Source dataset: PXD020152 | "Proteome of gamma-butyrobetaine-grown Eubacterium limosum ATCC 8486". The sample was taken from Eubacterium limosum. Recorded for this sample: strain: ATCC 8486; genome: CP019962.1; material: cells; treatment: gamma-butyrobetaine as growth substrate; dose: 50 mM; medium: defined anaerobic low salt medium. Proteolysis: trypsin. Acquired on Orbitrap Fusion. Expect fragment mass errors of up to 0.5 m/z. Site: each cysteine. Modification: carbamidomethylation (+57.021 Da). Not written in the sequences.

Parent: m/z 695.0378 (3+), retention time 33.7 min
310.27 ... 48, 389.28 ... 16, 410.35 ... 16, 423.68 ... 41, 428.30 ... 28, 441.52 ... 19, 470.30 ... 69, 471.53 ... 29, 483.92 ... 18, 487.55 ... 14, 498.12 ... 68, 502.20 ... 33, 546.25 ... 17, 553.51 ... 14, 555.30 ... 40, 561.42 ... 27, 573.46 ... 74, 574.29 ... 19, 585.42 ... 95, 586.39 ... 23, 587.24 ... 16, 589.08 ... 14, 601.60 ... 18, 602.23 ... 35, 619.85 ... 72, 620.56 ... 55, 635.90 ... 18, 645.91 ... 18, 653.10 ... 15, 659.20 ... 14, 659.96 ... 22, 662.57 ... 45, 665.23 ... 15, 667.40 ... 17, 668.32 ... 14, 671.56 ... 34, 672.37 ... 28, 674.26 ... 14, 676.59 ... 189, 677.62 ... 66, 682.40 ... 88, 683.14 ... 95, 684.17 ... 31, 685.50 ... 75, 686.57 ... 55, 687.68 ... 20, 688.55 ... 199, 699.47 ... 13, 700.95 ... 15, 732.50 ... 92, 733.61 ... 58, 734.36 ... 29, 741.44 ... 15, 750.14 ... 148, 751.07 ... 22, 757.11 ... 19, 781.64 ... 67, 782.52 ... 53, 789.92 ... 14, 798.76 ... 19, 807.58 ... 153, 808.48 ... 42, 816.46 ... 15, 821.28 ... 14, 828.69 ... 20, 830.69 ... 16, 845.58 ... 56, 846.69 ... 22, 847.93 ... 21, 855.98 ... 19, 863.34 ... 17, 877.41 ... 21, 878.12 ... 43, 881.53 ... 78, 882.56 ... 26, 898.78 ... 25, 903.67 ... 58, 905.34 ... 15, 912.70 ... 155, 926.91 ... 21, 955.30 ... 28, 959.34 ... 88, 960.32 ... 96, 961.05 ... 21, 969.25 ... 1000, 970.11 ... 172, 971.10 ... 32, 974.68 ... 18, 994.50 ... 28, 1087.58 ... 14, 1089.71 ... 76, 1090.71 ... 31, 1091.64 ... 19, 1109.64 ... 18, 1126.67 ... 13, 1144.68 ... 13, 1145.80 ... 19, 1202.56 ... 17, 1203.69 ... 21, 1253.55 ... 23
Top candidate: GKIEPADAVIDEIM[Oxidation]DPILK, 0.99
PTMs: oxidation on M14
Monoisotopic mass: 2082.0919 Da
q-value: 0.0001
Order taken from the database: G1-E4, P5-V9, D11-E12, P16-I17
Ions assigned: 585.42 y5 | 732.50 y6 | 845.58 y7 | 1089.71 y9 | 428.30 b4 | 881.53 b9 | 619.85 b12++ | 676.59 b13++ | 750.14 b14++ | 807.58 b15++ | 912.70 b17++ | 969.25 b18++ | 960.32 b18-H2O++ | 586.39 y5 isotope | 846.69 y7 isotope | 882.56 b9 isotope | 1090.71 y9 isotope